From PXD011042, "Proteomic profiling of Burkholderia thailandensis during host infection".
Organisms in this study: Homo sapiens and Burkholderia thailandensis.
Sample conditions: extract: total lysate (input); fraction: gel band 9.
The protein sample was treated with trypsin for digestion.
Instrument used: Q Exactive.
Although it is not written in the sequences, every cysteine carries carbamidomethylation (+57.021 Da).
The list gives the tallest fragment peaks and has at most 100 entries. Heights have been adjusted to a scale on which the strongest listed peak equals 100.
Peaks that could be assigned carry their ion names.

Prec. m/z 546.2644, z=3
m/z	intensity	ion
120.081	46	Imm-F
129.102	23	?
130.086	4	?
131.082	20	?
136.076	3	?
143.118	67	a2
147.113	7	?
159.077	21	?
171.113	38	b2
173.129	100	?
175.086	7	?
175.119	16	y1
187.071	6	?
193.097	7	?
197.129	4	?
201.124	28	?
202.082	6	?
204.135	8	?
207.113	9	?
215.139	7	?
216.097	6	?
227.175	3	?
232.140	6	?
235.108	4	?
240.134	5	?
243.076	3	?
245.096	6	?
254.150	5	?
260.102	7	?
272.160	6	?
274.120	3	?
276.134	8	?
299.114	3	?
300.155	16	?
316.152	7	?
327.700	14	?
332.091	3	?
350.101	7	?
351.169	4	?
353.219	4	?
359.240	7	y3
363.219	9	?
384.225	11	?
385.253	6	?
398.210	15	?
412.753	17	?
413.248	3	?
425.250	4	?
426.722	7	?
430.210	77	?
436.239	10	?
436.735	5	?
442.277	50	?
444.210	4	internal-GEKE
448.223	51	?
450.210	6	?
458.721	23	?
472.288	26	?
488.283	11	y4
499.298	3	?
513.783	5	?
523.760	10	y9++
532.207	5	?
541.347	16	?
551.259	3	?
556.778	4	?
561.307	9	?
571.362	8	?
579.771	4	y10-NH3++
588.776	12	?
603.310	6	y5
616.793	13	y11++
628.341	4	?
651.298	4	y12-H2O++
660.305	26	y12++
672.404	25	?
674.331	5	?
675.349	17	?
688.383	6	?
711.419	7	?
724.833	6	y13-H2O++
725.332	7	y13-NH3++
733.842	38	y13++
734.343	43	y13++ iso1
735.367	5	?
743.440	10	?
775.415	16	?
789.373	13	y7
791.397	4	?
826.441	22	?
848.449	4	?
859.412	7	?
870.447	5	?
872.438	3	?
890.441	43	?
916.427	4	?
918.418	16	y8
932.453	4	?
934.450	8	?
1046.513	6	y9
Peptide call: AVFSGEKEDADEALR (high, 99%)
Modifications: none
Elemental formula: C69H109N19O27
Calculated mass: 1635.7740 Da
Precursor mass error: -1.6 ppm
Share of listed intensity explained: 28%
Protein: Efflux pump membrane transporter (C7S16_2766, A0AAW9CY32)
Protein positions: 1030-1044
Taxon: Burkholderia thailandensis
Neutral mass: 1635.771 Da
Residues whose order the peaks leave open: A1-V2, G5-E6, D9-A10, A13-L14